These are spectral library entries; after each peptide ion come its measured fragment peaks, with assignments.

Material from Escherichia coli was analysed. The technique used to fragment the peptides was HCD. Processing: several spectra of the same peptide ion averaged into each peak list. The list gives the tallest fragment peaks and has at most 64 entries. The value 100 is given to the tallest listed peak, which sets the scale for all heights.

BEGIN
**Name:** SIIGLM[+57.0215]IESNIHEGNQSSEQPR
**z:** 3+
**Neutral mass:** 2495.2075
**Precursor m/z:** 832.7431
# m/e;I (%);annotation
173.129;100.0;a2+
175.119;8.2;y1+
197.129;4.7;
201.124;71.0;b2+
255.145;7.4;y2-NH3+
267.108;4.5;int HE
269.186;4.3;
272.172;22.7;y2+
301.129;6.2;
314.207;9.6;b3+
353.218;7.6;b4-H2O+
371.228;17.9;b4+
400.230;13.4;y3+
496.277;6.5;
561.307;6.2;
567.351;5.7;
609.362;7.3;
616.304;11.5;y5+
616.854;5.9;
630.851;12.9;
634.784;20.7;y11++
674.330;6.2;
686.365;7.1;
693.334;16.5;
695.372;14.5;
703.336;26.3;y6+
723.883;4.9;
725.358;6.7;
731.028;32.4;
780.906;5.2;
791.730;9.8;
791.867;11.6;y14++
792.061;20.0;
792.382;23.4;
797.735;91.0;
809.477;12.1;
810.446;8.8;
844.936;4.9;
856.383;8.7;y15++
892.398;7.5;
912.927;14.9;y16++
917.918;8.0;
923.522;5.1;
945.439;14.2;y8+
947.458;4.9;
948.475;4.3;
954.443;6.3;
963.438;11.8;
968.441;4.2;
1002.459;65.0;y9+
1010.552;13.3;
1010.986;9.3;
1011.505;13.0;
1030.989;8.8;
1039.499;57.2;
1062.506;9.7;
1087.535;6.0;
1096.039;35.4;
1104.415;4.0;
1114.487;4.1;
1123.635;29.1;
1131.501;53.7;y10+
1268.561;16.9;y11+
1582.718;9.1;y14+
END
Confidence in the match: 0.99

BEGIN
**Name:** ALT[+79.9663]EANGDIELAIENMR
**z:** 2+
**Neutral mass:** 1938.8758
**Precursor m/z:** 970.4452
# m/e;I (%);annotation
129.102;5.7;
133.043;5.0;
136.076;27.1;
141.066;5.1;
157.133;56.4;a2+
175.119;18.6;y1+
203.102;16.3;
204.080;44.5;
213.087;5.8;
215.139;5.9;
226.119;6.2;
228.134;10.3;
231.097;29.2;
232.075;50.2;
240.134;5.8;
244.092;9.9;int EN
258.145;10.0;
268.165;31.7;b3-H3PO4+
284.124;5.3;
286.175;13.2;
301.781;50.2;
302.134;11.5;
303.112;100.0;
306.159;6.3;y2+
341.108;13.9;
357.176;6.5;int IEN
358.134;5.3;int ANGD
397.208;18.2;b4-H3PO4+
403.230;11.7;
415.219;4.9;
420.202;23.2;y3+
454.191;5.9;
499.426;4.9;
499.494;16.7;
504.278;11.0;
509.222;6.4;
549.243;52.9;y4+
553.188;5.6;
576.248;4.9;
610.321;6.5;
662.329;41.8;y5+
733.366;62.7;y6+
766.358;10.9;
779.404;5.1;
817.385;14.9;
846.449;34.8;y7+
922.453;5.7;
922.547;13.0;
929.478;5.3;
968.415;16.3;
975.492;53.3;y8+
1088.579;27.8;y9+
1155.574;53.2;
1173.564;5.2;
1179.536;5.9;
1180.538;14.7;
1193.532;34.7;
1273.622;5.9;
1320.629;6.0;
1357.644;40.6;y12-NH3+
1386.989;5.4;
1428.679;56.8;y13-NH3+
1557.718;18.6;y14-NH3+
1658.762;13.2;
END
Confidence in the match: 0.99